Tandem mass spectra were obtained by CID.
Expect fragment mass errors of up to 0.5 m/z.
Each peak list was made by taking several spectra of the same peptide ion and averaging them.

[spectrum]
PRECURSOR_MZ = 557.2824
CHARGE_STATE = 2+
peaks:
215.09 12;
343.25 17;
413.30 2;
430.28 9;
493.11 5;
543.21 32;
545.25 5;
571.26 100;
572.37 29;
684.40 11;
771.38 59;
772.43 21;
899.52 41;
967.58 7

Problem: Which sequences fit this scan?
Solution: DVQSLFNYK (confident, 99%)

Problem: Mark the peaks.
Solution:
y4 571.26
y6 771.38
y7 899.52
b5 543.21
y4 M+1 572.37
y6 M+1 772.43
b3 343.25
b2 215.09
y5 684.40
b4 430.28
b8 967.58
b4-NH3 413.30

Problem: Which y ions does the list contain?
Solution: y4, y5, y6 and y7.

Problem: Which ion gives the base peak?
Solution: The identity of the m/z 571.26 peak is y4: the last 4 residues (FNYK), charge 1+.

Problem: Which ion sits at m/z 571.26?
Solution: Ion: y4. m/z: 571.26. Corresponds to the last 4 residues (FNYK), charge 1+.

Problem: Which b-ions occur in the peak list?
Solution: b2, b3, b4, b5 and b8.